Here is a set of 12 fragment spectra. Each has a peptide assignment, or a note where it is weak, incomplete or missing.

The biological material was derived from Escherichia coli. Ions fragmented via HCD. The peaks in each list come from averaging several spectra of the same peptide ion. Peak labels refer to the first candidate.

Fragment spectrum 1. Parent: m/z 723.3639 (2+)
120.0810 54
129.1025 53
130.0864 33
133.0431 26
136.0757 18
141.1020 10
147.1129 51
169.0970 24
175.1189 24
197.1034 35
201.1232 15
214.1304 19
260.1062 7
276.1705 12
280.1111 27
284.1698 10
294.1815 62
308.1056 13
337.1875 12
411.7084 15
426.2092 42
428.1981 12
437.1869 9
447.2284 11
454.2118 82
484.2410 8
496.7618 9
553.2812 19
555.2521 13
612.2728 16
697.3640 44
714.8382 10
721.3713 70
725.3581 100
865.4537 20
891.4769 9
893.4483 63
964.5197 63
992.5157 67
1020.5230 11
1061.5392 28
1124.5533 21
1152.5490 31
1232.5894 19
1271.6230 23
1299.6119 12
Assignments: 120.0810 [imm F]; 129.1025 [y1-H2O]; 130.0864 [y1-NH3]; 133.0431 [imm C(cam)]; 141.1020 [int(PA-CO)]; 147.1129 [y1]; 169.0970 [int(PA)]; 197.1034 [b2-NH3]; 214.1304 [b2]; 260.1062 [int(VC[Carbamidomethyl])]; 276.1705 [y2-H2O]; 280.1111 [int(C[Carbamidomethyl]F-CO)]; 294.1815 [y2]; 308.1056 [int(C[Carbamidomethyl]F)]; 411.7084 [b8++]; 426.2092 [b4]; 428.1981 [int(PAVC[Carbamidomethyl])]; 437.1869 [y3-NH3]; 447.2284 [b9++]; 454.2118 [y3]; 496.7618 [b10++]; 553.2812 [y4]; 555.2521 [b5]; 612.2728 [b6]; 697.3640 [a7]; 721.3713 [y6]; 725.3581 [b7]; 865.4537 [a9]; 891.4769 [y8]; 893.4483 [b9]; 964.5197 [a10]; 992.5157 [b10]; 1020.5230 [y9]; 1124.5533 [a11]; 1152.5490 [b11]; 1232.5894 [y11]; 1271.6230 [a12]; 1299.6119 [b12]
Call: GRPDEGIPAVC[Carbamidomethyl]FK - near certain, 99%
Theoretical neutral mass: 1444.7133 Da
Matched intensity: 91%
Bonds covered: 10 of 12

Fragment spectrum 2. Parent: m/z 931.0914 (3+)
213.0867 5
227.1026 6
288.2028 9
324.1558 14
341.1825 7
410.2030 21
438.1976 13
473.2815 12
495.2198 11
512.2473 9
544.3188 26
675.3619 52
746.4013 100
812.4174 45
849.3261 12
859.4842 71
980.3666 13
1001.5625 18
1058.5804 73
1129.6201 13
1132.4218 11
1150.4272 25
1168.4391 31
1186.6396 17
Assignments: 227.1026 [int(PE)]; 288.2028 [y2]; 324.1558 [int(PPE)]; 438.1976 [int(PPEN)]; 473.2815 [y4]; 495.2198 [int(PPENG)]; 544.3188 [y5]; 675.3619 [y6]; 746.4013 [y7]; 812.4174 [y17++]; 849.3261 [b8]; 859.4842 [y8]; 980.3666 [b9]; 1001.5625 [y10]; 1058.5804 [y11]; 1129.6201 [y12]; 1150.4272 [b11-H2O]; 1168.4391 [b11]; 1186.6396 [y13]
Call: GMSSDAYHMTSPPENGAGAALAMANALR - very likely, 90%
Theoretical neutral mass: 2790.2524 Da
Matched intensity: 92%
Bonds covered: 13 of 27
Source protein: 3-oxoacyl-[acyl-carrier-protein] synthase 2 (fabF, P0AAI5)
Protein's organism: Escherichia coli

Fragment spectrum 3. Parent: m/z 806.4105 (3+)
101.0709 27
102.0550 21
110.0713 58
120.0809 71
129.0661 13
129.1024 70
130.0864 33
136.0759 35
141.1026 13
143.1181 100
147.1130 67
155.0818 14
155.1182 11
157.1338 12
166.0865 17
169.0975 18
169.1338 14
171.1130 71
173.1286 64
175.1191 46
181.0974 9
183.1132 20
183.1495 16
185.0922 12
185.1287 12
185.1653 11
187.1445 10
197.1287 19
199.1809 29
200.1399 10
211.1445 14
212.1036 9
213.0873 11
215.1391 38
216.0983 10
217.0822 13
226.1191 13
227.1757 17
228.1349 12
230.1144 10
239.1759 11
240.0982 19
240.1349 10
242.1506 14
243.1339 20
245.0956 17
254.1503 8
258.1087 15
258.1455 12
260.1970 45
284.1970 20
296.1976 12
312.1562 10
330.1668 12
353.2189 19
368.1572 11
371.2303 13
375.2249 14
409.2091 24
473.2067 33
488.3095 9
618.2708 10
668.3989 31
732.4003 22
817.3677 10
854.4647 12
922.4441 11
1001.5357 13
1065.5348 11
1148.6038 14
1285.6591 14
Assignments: 101.0709 [imm Q]; 102.0550 [imm E]; 110.0713 [imm H]; 120.0809 [imm F]; 129.1024 [y1-H2O]; 130.0864 [y1-NH3]; 143.1181 [a2]; 147.1130 [y1]; 171.1130 [b2]; 260.1970 [y2]; 284.1970 [b3]; 312.1562 [int(SLE-H2O)]; 330.1668 [int(SLE)]; 353.2189 [b4-H2O]; 371.2303 [b4]; 375.2249 [y3]; 473.2067 [int(PM[Oxidation]LD)]; 488.3095 [y4]; 668.3989 [y6-CH4SO]; 732.4003 [y6]; 854.4647 [y8-CH4SO]; 1001.5357 [y9-CH4SO]; 1065.5348 [y9]; 1148.6038 [y10-CH4SO]; 1285.6591 [y11-CH4SO]
Call: GLLSLEQQGAAHFFGEPM[Oxidation]LDIK - very likely, 90%
Theoretical neutral mass: 2416.2097 Da
Matched intensity: 52%
Bonds covered: 9 of 21
Source protein: Uncharacterized protein YjgR (yjgR, P39342)
Protein's organism: Escherichia coli

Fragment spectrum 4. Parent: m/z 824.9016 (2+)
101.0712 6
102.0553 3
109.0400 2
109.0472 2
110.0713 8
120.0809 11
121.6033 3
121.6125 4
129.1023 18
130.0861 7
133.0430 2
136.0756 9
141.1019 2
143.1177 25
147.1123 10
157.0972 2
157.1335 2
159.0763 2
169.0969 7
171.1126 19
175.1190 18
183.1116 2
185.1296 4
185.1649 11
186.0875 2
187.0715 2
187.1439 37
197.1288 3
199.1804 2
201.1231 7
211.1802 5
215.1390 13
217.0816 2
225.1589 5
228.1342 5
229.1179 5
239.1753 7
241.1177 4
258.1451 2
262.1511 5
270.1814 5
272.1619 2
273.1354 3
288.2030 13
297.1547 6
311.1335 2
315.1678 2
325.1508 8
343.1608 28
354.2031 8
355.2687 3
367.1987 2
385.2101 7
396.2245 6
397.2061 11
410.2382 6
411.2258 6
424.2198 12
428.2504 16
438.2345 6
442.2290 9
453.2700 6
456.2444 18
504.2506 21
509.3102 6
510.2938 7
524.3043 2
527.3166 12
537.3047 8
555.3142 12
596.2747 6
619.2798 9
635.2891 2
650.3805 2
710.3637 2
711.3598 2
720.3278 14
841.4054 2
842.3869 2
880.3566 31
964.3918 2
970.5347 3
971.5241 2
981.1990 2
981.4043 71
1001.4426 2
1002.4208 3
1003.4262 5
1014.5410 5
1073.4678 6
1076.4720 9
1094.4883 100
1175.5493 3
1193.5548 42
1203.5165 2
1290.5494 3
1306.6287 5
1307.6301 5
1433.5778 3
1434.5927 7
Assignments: 101.0712 [imm Q]; 133.0430 [imm C(cam)]; 143.1177 [a2]; 171.1126 [b2]; 175.1190 [y1]; 187.1439 [int(LT-CO)]; 197.1288 [int(LT-H2O)]; 201.1231 [int(DL-CO)]; 215.1390 [int(LT)]; 217.0816 [int(TD)]; 228.1342 [b3]; 229.1179 [int(DL)]; 262.1511 [y2]; 315.1678 [a4]; 325.1508 [b4-H2O]; 343.1608 [b4]; 385.2101 [int(GDLV)]; 428.2504 [a5]; 438.2345 [b5-H2O]; 456.2444 [b5]; 504.2506 [y4]; 527.3166 [a6]; 537.3047 [b6-H2O]; 555.3142 [b6]; 619.2798 [y5]; 650.3805 [b7-H2O]; 720.3278 [y6]; 880.3566 [y7]; 981.4043 [y8]; 1076.4720 [y9-H2O]; 1094.4883 [y9]; 1175.5493 [y10-H2O]; 1193.5548 [y10]; 1306.6287 [y11]; 1307.6301 [y11 M+1]
Call: GLGDLVLTC[Carbamidomethyl]TDNQSR - near certain, 99%
Theoretical neutral mass: 1647.7886 Da
Matched intensity: 65%
Bonds covered: 12 of 14
Source protein: Glycerol-3-phosphate dehydrogenase [NAD(P)+] (gpsA, P0A6S7)
Protein's organism: Escherichia coli

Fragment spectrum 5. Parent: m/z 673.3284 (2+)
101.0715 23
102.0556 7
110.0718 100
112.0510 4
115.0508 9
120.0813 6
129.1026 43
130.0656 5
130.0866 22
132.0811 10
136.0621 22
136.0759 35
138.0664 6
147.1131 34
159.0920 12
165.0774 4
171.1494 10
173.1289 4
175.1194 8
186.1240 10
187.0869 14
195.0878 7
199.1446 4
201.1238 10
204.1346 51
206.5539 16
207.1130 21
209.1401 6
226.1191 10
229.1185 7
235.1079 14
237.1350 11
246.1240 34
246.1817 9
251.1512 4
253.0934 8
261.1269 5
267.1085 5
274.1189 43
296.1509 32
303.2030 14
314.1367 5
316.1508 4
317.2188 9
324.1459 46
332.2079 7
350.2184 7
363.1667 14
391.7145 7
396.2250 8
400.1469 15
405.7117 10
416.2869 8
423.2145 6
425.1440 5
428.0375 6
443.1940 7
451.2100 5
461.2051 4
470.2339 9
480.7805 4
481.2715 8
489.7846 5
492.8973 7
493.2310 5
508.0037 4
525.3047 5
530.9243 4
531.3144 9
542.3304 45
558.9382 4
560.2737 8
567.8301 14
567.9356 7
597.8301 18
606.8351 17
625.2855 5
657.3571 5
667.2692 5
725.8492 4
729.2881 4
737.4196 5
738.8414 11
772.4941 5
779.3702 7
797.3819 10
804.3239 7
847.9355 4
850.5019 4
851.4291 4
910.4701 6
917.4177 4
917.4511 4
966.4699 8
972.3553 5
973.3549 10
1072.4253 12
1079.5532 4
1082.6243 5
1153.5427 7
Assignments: 101.0715 [imm Q]; 102.0556 [imm E]; 110.0718 [imm H]; 129.1026 [y1-H2O]; 130.0866 [y1-NH3]; 147.1131 [y1]; 246.1817 [y2]; 267.1085 [b2]; 317.2188 [y3]; 396.2250 [int(PQAV)]; 425.1440 [int(DGHD)]; 525.3047 [y5-NH3]; 542.3304 [y5]; 657.3571 [y6]; 804.3239 [b7]; 851.4291 [y8]; 966.4699 [y9]; 1079.5532 [y10]
Call: HEIDGHDPQAVK - near certain, 99%
Theoretical neutral mass: 1344.6422 Da
Matched intensity: 29%
Bonds covered: 8 of 11
Source protein: Transketolase 2 (tktB, P33570)
Protein's organism: Escherichia coli

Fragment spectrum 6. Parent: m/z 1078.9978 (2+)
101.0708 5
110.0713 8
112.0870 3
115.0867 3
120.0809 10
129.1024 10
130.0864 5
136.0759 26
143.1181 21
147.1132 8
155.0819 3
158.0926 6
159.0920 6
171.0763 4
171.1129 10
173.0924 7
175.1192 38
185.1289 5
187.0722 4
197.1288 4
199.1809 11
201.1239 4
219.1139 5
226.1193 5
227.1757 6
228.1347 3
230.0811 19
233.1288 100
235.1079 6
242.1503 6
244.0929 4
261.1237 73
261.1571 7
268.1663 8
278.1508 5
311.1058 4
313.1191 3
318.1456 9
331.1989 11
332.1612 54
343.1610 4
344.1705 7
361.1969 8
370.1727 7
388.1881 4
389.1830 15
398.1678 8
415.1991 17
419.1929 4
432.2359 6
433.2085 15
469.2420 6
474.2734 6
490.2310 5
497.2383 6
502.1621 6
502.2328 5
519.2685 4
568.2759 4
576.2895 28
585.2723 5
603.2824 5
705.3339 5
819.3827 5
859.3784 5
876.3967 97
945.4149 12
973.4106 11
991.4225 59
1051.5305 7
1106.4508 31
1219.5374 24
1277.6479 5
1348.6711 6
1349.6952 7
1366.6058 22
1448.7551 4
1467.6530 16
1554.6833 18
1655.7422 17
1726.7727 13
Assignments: 112.0870 [imm R-NH3]; 120.0809 [imm F]; 136.0759 [imm Y]; 143.1181 [a2]; 155.0819 [int(AT-H2O)]; 158.0926 [y1-NH3]; 159.0920 [imm W]; 171.1129 [b2]; 173.0924 [int(AT)]; 175.1192 [y1]; 187.0722 [int(EG)]; 233.1288 [int(PY-CO)]; 235.1079 [int(YA)]; 244.0929 [int(NE)]; 261.1237 [int(PY)]; 261.1571 [int(FL)]; 268.1663 [b3]; 332.1612 [int(PYA)]; 344.1705 [y2-NH3]; 361.1969 [y2]; 432.2359 [y3]; 433.2085 [int(PYAT)]; 519.2685 [y4]; 576.2895 [y5]; 705.3339 [y6]; 819.3827 [y7]; 859.3784 [y8-NH3]; 876.3967 [y8]; 945.4149 [y17++]; 973.4106 [y9-H2O]; 991.4225 [y9]; 1106.4508 [y10]; 1219.5374 [y11]; 1366.6058 [y12]; 1467.6530 [y13]; 1554.6833 [y14]; 1655.7422 [y15]; 1726.7727 [y16]
Call: GIPYATSTFLDN[Deamidated]GNEGSAWR - near certain, 99%
Theoretical neutral mass: 2155.9811 Da
Matched intensity: 74%
Bonds covered: 18 of 19

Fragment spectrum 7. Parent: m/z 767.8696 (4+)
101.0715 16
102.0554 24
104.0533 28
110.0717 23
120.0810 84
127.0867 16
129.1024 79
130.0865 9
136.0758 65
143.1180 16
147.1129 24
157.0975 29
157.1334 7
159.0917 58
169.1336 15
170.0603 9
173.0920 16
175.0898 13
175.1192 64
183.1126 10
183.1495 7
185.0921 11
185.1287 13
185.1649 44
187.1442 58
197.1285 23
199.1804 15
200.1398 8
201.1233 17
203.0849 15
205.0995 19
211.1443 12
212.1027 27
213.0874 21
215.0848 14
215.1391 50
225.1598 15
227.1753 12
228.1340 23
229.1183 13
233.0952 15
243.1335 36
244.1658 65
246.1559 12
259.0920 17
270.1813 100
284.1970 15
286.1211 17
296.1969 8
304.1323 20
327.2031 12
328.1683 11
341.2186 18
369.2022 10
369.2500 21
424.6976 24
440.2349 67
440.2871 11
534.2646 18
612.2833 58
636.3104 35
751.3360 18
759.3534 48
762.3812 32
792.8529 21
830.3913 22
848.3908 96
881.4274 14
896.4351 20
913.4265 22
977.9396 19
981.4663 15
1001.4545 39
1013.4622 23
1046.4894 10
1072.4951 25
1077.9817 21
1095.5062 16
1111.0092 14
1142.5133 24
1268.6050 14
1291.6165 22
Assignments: 102.0554 [imm E]; 104.0533 [imm M]; 110.0717 [imm H]; 120.0810 [imm F]; 129.1024 [a2]; 157.0975 [b2]; 157.1334 [int(LA-CO)]; 175.0898 [int(AM-CO)]; 175.1192 [y1]; 185.1287 [int(LA)]; 187.1442 [int(TL-CO)]; 197.1285 [int(TL-H2O)]; 203.0849 [int(AM)]; 205.0995 [int(FG)]; 215.0848 [int(MT-H2O)]; 215.1391 [int(TL)]; 233.0952 [int(MT)]; 243.1335 [int(LE)]; 259.0920 [int(EE)]; 270.1813 [b3]; 284.1970 [int(IVA)]; 286.1211 [int(AMT-H2O)]; 304.1323 [int(AMT)]; 369.2022 [y3]; 369.2500 [b4]; 440.2349 [y4]; 440.2871 [b5]; 612.2833 [y6]; 759.3534 [y7]; 792.8529 [y15++]; 830.3913 [y8]; 881.4274 [y18-CH4SO++]; 913.4265 [y18++]; 977.9396 [y19++]; 981.4663 [y20-CH4SO++]; 1001.4545 [y10]; 1013.4622 [y20++]; 1072.4951 [y11]; 1077.9817 [y21++]; 1142.5133 [y22++]; 1268.6050 [y13-CH4SO]
Call: GVIVAMTLEEAEAAVHDM[Oxidation]LAGNAFGDAGHR - near certain, 99%
Theoretical neutral mass: 3067.4492 Da
Matched intensity: 58%
Bonds covered: 18 of 29
Source protein: Phosphoribosylamine--glycine ligase (purD, P15640)
Protein's organism: Escherichia coli

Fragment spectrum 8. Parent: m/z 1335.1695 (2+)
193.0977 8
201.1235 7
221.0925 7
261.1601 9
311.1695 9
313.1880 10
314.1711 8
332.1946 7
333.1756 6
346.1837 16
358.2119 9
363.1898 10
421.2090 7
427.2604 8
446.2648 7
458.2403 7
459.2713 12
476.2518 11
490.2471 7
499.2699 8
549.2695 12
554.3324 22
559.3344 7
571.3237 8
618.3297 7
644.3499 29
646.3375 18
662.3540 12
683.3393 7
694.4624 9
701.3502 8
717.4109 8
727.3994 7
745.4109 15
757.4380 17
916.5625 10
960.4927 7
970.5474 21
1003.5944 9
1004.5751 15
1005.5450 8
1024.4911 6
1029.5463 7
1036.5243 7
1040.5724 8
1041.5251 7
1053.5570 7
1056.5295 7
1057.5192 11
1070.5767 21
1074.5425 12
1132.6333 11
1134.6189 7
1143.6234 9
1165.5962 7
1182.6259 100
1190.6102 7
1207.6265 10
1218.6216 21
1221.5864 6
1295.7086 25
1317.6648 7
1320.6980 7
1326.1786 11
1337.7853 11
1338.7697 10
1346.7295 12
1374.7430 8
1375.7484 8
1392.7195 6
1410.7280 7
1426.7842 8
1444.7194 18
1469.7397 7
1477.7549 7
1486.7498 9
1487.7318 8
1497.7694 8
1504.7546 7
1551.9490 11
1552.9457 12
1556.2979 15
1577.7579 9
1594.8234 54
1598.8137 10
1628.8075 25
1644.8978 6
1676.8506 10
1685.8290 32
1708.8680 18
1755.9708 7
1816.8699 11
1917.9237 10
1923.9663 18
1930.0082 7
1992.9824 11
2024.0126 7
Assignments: 313.1880 [b4]; 346.1837 [y3]; 459.2713 [y4]; 490.2471 [int(GVWF)]; 499.2699 [b5]; 644.3499 [y6]; 646.3375 [b6]; 717.4109 [a7]; 727.3994 [b7-H2O]; 745.4109 [b7]; 757.4380 [y7]; 960.4927 [b9]; 970.5474 [y9]; 1057.5192 [b10-H2O]; 1165.5962 [y11-NH3]; 1182.6259 [y11]; 1295.7086 [y12]; 1326.1786 [parent-H2O++]; 1392.7195 [y13-H2O]; 1410.7280 [y13]; 1487.7318 [b14]; 1497.7694 [y14]; 1594.8234 [y15]; 2024.0126 [y19]
Call: GVGVWFVSQN[Deamidated]PSDIPDNVLGQLGNR - near certain, 99%
Theoretical neutral mass: 2668.3245 Da
Matched intensity: 36%
Bonds covered: 15 of 24
Source protein: Uncharacterized protein YjgR (yjgR, P39342)
Protein's organism: Escherichia coli

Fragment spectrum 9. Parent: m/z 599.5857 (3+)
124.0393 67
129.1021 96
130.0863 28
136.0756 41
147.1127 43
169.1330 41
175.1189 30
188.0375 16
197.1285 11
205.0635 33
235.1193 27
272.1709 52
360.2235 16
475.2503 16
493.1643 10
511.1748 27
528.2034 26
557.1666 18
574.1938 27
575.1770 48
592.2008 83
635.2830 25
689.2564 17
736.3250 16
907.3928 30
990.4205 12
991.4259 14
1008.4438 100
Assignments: 129.1021 [y1-H2O]; 130.0863 [y1-NH3]; 147.1127 [y1]; 205.0635 [b2]; 360.2235 [y3]; 475.2503 [y4]; 575.1770 [b6-H2O]; 635.2830 [y5]; 736.3250 [y6]; 907.3928 [y8]; 990.4205 [y9-H2O]; 991.4259 [y9-H2O M+1]; 1008.4438 [y9]
Call: GM[Oxidation]GESN[Deamidated]PVTGNTC[Carbamidomethyl]DNVK - near certain, 98%
Theoretical neutral mass: 1795.7353 Da
Matched intensity: 49%
Bonds covered: 8 of 16
Source protein: Outer membrane protein A (ompA, P0A910)
Protein's organism: Escherichia coli

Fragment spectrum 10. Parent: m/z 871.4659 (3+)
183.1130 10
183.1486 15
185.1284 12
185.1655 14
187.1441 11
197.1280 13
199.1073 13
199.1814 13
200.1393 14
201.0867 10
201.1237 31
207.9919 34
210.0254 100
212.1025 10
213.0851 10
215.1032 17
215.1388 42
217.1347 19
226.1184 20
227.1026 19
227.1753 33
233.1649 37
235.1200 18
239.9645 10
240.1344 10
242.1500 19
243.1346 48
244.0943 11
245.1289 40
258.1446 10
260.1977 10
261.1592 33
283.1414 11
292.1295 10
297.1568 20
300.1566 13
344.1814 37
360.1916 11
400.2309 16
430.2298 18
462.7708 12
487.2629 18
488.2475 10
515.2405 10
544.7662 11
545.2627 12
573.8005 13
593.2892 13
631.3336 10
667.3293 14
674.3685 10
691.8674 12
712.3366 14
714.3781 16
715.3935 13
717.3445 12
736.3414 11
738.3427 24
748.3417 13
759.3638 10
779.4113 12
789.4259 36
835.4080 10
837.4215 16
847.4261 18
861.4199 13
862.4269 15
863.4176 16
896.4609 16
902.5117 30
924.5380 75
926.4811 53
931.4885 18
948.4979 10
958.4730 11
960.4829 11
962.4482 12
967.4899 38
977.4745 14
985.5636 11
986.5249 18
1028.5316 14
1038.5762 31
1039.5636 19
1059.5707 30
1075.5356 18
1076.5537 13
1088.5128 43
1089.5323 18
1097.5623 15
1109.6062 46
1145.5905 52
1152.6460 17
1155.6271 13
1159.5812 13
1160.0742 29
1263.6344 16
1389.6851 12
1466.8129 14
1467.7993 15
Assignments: 217.1347 [b4++]; 235.1200 [b2]; 400.2309 [y3]; 462.7708 [y8++]; 487.2629 [y4]; 573.8005 [b10++]; 714.3781 [y6]; 715.3935 [y6 M+1]; 779.4113 [b14-NH3++]; 789.4259 [b7]; 847.4261 [y15-NH3++]; 902.5117 [b8]; 924.5380 [y8]; 1038.5762 [y9]; 1039.5636 [y9 M+1]; 1109.6062 [y10]; 1155.6271 [b21++]; 1466.8129 [y13]; 1467.7993 [y13 M+1]
Call: HPVVEQVLN[Deamidated]EPFIANPLNLSPQR - likely, 65% or HPVVEQVLNEPFIAN[Deamidated]PLNLSPQR - long shot, 35%
Source protein: DNA mismatch repair protein MutS (mutS, P23909)
Protein's organism: Escherichia coli

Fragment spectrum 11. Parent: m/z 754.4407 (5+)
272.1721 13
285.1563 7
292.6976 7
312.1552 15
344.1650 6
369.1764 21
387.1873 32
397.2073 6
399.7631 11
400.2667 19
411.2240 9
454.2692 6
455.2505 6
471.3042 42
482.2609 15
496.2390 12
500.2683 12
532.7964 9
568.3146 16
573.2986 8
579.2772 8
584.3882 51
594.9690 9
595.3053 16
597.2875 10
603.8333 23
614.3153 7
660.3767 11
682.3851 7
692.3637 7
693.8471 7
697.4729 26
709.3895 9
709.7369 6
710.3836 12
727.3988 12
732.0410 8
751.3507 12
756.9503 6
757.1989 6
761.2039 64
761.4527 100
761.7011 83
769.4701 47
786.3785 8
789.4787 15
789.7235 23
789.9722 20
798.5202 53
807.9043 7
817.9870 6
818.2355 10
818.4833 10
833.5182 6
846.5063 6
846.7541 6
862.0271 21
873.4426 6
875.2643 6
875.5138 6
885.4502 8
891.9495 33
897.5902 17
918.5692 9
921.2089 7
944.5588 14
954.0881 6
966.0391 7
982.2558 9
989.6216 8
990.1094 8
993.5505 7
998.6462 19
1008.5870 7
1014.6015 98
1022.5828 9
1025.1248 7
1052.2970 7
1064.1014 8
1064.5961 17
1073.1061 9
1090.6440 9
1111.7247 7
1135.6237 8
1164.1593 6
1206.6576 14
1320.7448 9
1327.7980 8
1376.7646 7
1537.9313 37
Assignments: 272.1721 [y2]; 285.1563 [int(NVA)]; 292.6976 [y5++]; 369.1764 [b4-H2O]; 387.1873 [b4]; 397.2073 [int(PLAD)]; 399.7631 [y7++]; 400.2667 [y3]; 471.3042 [y4]; 482.2609 [b5-H2O]; 500.2683 [b5]; 584.3882 [y5]; 597.2875 [b6-NH3]; 614.3153 [b6]; 697.4729 [y6]; 709.3895 [b7-H2O]; 727.3988 [b7]; 769.4701 [y14++]; 798.5202 [y7]; 833.5182 [y15++]; 862.0271 [y16++]; 897.5902 [y8]; 918.5692 [y17++]; 944.5588 [y27+++]; 954.0881 [y18++]; 982.2558 [y28+++]; 998.6462 [y9]; 1014.6015 [y29+++]; 1025.1248 [y20++]; 1052.2970 [y30+++]; 1111.7247 [y10]; 1327.7980 [y12]; 1376.7646 [b27-H2O++]; 1537.9313 [y14]
Call: GTIDLNLPLADNLRNVAAALGKPLSELTVTILAKPR - near certain, 99%
Theoretical neutral mass: 3767.1673 Da
Matched intensity: 46%
Bonds covered: 22 of 35
Source protein: Fructose-1,6-bisphosphatase 1 class 2 (glpX, P0A9C9)
Protein's organism: Escherichia coli

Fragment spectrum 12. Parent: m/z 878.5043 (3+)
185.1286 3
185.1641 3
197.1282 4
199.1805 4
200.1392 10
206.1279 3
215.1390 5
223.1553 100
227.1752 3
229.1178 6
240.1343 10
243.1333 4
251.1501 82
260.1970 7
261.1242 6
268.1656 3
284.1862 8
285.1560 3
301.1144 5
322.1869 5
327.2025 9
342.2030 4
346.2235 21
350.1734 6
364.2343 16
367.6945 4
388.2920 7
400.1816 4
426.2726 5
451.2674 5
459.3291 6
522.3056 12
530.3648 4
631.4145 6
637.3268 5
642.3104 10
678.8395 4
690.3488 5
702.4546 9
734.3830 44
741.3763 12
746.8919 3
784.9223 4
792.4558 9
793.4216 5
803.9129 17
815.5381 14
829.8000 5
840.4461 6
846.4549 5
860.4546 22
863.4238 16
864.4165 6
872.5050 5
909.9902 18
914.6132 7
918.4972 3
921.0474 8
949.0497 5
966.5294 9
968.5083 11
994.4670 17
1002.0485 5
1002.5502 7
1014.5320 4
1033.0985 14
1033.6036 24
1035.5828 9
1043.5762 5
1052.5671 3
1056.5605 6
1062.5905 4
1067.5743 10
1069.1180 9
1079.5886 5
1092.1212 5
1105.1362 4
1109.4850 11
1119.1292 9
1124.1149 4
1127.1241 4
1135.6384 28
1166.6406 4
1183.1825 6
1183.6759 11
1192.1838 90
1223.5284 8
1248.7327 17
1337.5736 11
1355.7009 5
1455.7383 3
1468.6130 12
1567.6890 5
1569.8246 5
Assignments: 185.1286 [int(LA)]; 199.1805 [int(II-CO)]; 200.1392 [int(AK)]; 223.1553 [a2]; 227.1752 [int(II)]; 229.1178 [int(DL)]; 251.1501 [b2]; 260.1970 [y2]; 327.2025 [int(NLV)]; 346.2235 [b3-H2O]; 364.2343 [b3]; 388.2920 [y3]; 451.2674 [b4]; 459.3291 [y4]; 530.3648 [y5]; 631.4145 [y6]; 690.3488 [b12++]; 702.4546 [y7]; 746.8919 [b13++]; 793.4216 [b7]; 803.9129 [b14++]; 815.5381 [y8]; 860.4546 [b15++]; 872.5050 [parent-H2O+++]; 909.9902 [b16++]; 921.0474 [y17++]; 966.5294 [b17++]; 1002.0485 [b18++]; 1002.5502 [b18++ M+1]; 1035.5828 [y19++]; 1043.5762 [b19-H2O++]; 1052.5671 [b19++]; 1079.5886 [b20-NH3++]; 1092.1212 [y20++]; 1127.1241 [y21-NH3++]; 1135.6384 [y21++]; 1183.1825 [y22-H2O++]; 1183.6759 [y22-NH3++]; 1192.1838 [y22++]; 1248.7327 [y23++]
Call: HIISINDLSRDDLNLVLATAAKLK - near certain, 99%
Theoretical neutral mass: 2632.4912 Da
Matched intensity: 59%
Bonds covered: 17 of 23
Source protein: Aspartate carbamoyltransferase catalytic subunit (pyrB, P0A786)
Protein's organism: Escherichia coli